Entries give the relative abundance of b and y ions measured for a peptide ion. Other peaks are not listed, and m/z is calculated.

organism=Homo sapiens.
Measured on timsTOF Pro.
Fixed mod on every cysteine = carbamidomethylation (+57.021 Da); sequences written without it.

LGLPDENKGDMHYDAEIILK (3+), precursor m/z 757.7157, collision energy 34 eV
486.365 43 y4
615.408 39 y5
616.821 100 y10²⁺
686.445 6 y6
735.838 40 b13²⁺
793.351 42 b14²⁺
801.472 62 y7
893.391 83 b16²⁺
964.535 25 y8
994.475 50 y17²⁺
1006.475 51 b18²⁺
1039.505 25 b10
1063.017 34 b19²⁺
1170.546 38 b11
1307.605 7 b12

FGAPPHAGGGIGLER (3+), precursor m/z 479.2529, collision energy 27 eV
474.267 36 y4
483.759 67 y10²⁺
532.286 34 y11²⁺
580.812 66 y12²⁺
587.351 38 y5
607.299 34 b6
616.331 42 y13²⁺
644.373 38 y6
701.394 37 y7
758.416 100 y8
829.453 75 y9
849.400 36 b10
966.512 38 y10
1063.564 42 y11

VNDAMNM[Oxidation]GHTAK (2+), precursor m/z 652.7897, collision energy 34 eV
319.198 9 y3
329.146 77 b3
513.278 58 y5
645.266 100 b6
660.313 63 y6
774.356 47 y7
905.397 16 y8
976.434 63 y9
1158.467 85 b11

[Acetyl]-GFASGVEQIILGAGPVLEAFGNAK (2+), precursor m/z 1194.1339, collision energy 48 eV
818.368 59 b8
931.452 55 b9
1044.536 34 b10
1102.589 100 y11
1342.700 20 b14
1343.732 85 y14
1439.753 45 b15
1456.816 54 y15
1569.900 39 y16

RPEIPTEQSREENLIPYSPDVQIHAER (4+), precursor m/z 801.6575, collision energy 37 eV
254.161 72 b2
375.199 61 y3
412.219 30 b7²⁺
426.738 69 y7²⁺
484.251 42 y8²⁺
512.258 40 y4
532.778 71 y9²⁺
576.294 44 y10²⁺
625.342 100 y5
706.352 66 y12²⁺
726.857 6 b12²⁺
753.400 36 y6
783.879 80 b13²⁺
819.436 43 y14²⁺
823.431 42 b7
840.421 83 b14²⁺
852.469 70 y7
896.963 98 b15²⁺
967.496 6 y8
1027.021 62 b17²⁺
1064.548 37 y9
1070.537 42 b18²⁺
1151.580 43 y10
1176.577 6 b20²⁺
1290.141 55 b22²⁺
1314.644 31 y11
1411.696 37 y12

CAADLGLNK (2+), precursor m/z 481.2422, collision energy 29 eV
232.075 23 b2
261.156 24 y2
303.112 18 b3
374.240 25 y3
418.139 13 b4
431.261 55 y4
531.223 15 b5
544.345 53 y5
588.245 9 b6
659.372 79 y6
701.329 21 b7
730.409 100 y7
801.446 38 y8
815.372 16 b8